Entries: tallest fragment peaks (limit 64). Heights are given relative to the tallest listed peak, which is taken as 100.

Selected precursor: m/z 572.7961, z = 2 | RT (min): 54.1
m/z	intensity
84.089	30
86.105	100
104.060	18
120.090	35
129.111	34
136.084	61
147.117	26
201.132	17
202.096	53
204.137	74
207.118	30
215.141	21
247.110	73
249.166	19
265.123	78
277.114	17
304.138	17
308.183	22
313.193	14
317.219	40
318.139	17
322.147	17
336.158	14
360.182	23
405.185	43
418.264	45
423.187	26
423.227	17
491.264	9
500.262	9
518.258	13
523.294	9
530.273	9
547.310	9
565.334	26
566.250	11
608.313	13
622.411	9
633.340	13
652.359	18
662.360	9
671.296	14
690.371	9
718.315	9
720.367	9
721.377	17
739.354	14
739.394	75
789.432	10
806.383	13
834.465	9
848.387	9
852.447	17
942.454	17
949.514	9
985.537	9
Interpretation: EYISSFTLGK
Reliability: uncertain, 50%
Lower-ranked matches: EYLSSFTLGK, uncertain, 50%
These differ only by I and L, which have the same mass.
Neutral mass: 1143.578 Da
Fragment assignments (top candidate): 147.12 is y1; 204.14 is y2; 265.12 is a2; 317.22 is y3; 318.14 is internal SFT-H2O; 336.16 is internal SFT; 418.26 is y4; 423.19 is internal SSFT; 547.31 is y5-H2O; 565.33 is y5; 652.36 is y6; 721.38 is y7-H2O; 739.39 is y7; 834.47 is y8-H2O

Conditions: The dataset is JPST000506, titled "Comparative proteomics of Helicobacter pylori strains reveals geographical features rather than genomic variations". Sample conditions: organism: Helicobacter pylori. Proteins were cut into peptides with trypsin.